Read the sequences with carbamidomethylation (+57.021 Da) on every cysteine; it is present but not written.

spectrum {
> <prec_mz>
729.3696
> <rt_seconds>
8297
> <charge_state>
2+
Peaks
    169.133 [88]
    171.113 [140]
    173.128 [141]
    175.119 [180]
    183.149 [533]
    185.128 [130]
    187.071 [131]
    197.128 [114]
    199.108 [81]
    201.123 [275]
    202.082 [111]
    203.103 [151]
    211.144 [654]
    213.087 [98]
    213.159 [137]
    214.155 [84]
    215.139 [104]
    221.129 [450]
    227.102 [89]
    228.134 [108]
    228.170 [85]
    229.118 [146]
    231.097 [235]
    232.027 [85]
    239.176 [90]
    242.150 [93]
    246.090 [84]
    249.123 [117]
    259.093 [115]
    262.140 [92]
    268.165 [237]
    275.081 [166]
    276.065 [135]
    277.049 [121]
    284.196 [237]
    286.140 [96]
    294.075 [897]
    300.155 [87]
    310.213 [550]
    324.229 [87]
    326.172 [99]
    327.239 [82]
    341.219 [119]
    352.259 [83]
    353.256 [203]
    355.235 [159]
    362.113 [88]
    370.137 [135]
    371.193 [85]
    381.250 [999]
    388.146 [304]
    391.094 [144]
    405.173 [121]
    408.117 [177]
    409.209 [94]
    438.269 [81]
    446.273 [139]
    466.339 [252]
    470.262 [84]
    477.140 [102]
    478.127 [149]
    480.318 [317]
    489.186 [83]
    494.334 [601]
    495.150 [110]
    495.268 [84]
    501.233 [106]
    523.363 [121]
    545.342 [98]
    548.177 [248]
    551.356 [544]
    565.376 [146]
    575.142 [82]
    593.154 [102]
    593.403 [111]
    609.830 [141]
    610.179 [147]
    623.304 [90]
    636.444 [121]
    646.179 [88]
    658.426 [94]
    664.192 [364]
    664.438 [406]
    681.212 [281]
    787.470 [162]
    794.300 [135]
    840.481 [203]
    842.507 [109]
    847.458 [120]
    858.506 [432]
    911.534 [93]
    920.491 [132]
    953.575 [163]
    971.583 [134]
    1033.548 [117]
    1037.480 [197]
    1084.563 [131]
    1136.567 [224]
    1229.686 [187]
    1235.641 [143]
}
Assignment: LGIPIVAIADSNCD
Conf.: confident, 99%
Other candidates: none close
PTMs: only the fixed ones; Chemical formula: C62H104N16O22S; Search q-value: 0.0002; Protein: Small ribosomal subunit protein uS2 (rpsB, O67809); Residues: 179-192; Protein's organism: Aquifex aeolicus; Specificity: one end was not made by the enzyme
Labelled peaks: 294.075 [y2] | 408.117 [y3] | 495.150 [y4] | 610.179 [y5] | 681.212 [y6] | 794.300 [y7] | 171.113 [b2] | 284.196 [b3] | 381.250 [b4] | 494.334 [b5] | 593.403 [b6] | 664.438 [b7] | 276.065 [y2-H2O] | 391.094 [y3-NH3] | 477.140 [y4-H2O] | 478.127 [y4-NH3] | 593.154 [y5-NH3] | 664.192 [y6-NH3] | 353.256 [a4] | 466.339 [a5] | 636.444 [a7] | 268.165 [int GIP] | 300.155 [int IAD] | 310.213 [int PIV] | 324.229 [int IPI] | 355.235 [int VAIA] | 362.113 [int SNC] | 371.193 [int AIAD] | 388.146 [int ADSN]

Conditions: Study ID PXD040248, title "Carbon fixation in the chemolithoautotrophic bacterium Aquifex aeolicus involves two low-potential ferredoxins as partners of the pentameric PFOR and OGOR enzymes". The sample analysed here came from Aquifex aeolicus. Sample details: strain: VF5; material: cells; medium: SME mineral medium with thiosulfate under H2/CO2; time: late exponential phase; extract: total protein extract (5% SDS), S-Trap digestion. Proteins were proteolysed with trypsin. Spectra from Q Exactive, fragmentation method HCD.